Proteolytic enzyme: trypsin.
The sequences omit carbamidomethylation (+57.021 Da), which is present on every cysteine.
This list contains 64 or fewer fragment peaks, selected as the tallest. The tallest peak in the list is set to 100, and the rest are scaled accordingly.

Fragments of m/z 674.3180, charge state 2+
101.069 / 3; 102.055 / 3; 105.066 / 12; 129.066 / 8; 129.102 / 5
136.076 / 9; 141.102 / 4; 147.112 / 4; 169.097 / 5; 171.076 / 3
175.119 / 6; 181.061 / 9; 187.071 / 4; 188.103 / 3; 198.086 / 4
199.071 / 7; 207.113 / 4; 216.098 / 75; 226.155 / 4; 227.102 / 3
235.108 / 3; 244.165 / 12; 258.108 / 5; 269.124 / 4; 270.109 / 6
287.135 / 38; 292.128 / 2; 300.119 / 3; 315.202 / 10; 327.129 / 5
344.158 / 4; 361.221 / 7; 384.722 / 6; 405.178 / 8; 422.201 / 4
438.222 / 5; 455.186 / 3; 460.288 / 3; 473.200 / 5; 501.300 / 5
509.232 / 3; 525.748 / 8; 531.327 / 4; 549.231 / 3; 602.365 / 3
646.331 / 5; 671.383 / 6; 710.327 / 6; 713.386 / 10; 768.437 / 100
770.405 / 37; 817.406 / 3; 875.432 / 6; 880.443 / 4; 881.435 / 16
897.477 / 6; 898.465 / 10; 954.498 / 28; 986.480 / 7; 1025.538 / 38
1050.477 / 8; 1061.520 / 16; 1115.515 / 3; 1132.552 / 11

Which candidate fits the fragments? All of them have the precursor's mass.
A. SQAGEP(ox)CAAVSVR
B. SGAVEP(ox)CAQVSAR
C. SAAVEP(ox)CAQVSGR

The peptide is SQAGEP(ox)CAAVSVR (A). How many b and y ions does each candidate match? 13 for A, 3 for B and 1 for C.

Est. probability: 0.90
Peak labels: {"y1": 175.119, "y3": 361.221, "y4": 460.288, "y5": 531.327, "y6": 602.365, "y8": 875.432, "y8++": 438.222, "y10": 1061.520, "y11": 1132.552, "b2": 216.098, "b3": 287.135, "b4": 344.158, "b5": 473.200, "y9-H2O": 986.480, "y11-NH3": 1115.515, "b2-H2O": 198.086, "b2-NH3": 199.071, "b3-H2O": 269.124, "b3-NH3": 270.109, "b4-NH3": 327.129, "b5-H2O": 455.186, "a2": 188.103, "int AGE": 258.108, "int GEP(ox)": 300.119, "imm. E": 102.055}